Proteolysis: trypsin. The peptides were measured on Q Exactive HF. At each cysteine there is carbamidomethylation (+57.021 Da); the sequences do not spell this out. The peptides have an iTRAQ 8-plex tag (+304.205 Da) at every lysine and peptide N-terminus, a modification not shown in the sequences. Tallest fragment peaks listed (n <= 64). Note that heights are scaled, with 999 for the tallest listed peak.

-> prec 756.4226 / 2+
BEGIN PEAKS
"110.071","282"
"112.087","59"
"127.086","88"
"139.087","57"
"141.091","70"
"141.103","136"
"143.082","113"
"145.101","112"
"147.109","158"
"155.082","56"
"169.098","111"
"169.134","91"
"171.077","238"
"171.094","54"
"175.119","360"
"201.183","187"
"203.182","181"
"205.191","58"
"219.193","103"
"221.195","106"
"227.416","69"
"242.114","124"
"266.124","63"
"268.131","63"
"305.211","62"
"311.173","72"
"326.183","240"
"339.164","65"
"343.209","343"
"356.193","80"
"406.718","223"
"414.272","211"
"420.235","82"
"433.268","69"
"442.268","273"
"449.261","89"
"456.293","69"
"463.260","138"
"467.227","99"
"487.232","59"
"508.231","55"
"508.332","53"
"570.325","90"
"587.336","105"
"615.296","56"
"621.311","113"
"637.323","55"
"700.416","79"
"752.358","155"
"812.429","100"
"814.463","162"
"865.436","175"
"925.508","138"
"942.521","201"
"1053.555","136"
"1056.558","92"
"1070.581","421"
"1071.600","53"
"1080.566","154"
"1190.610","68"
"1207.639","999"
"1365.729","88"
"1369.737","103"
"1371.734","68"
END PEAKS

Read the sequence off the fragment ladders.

Neutral precursor mass: 1510.831 Da, from m/z 756.4226 at charge 2+.

The y series goes from the C-terminus, and its starting value is water plus a proton (19.018):
y1 175.119: +156.101 = R
y3 343.209: +168.090 = a gap that fits A + P (order open)
y4 456.293: +113.084 = L/I
y5 587.336: +131.043 = M
y6 700.416: +113.080 = L/I
y7 814.463: +114.047 = N
y8 942.521: +128.058 = Q
y9 1070.581: +128.060 = Q
The last y ion falls 441.26 short of MH+, which corresponds to H with the terminal +304.21

Stepping through the b ions from the N-terminus, beginning from a proton (1.007):
b1 442.268: +441.261 = H with the terminal +304.21
b2 570.325: +128.057 = Q
b4 812.429: +242.104 = a gap that fits N + Q (order open)
b5 925.508: +113.079 = L/I
b6 1056.558: +131.050 = M

That gives HQQNLML(168.090 Da)R; these steps do not settle the rest. Each L may be isoleucine.

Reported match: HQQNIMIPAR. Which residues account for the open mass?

- PA: calculated 168.090, observed 168.090
Its calculated mass is 1510.835 Da, and the precursor gives 1510.831.

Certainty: near certain
Annotated peaks:
- Imm-H, 110.07
- Imm-R-NH3, 112.09
- y1, 175.12
- intact tag, 305.21
- y3-NH3, 326.18
- y3, 343.21
- QNI internal, 356.19
- a1, 414.27
- b1, 442.27
- y4, 456.29
- b5++, 463.26
- QNIM internal, 487.23
- b2, 570.33
- y5, 587.34
- y6, 700.42
- b4, 812.43
- y7, 814.46
- b5, 925.51
- y8, 942.52
- y9-NH3, 1053.56
- b6, 1056.56
- y9, 1070.58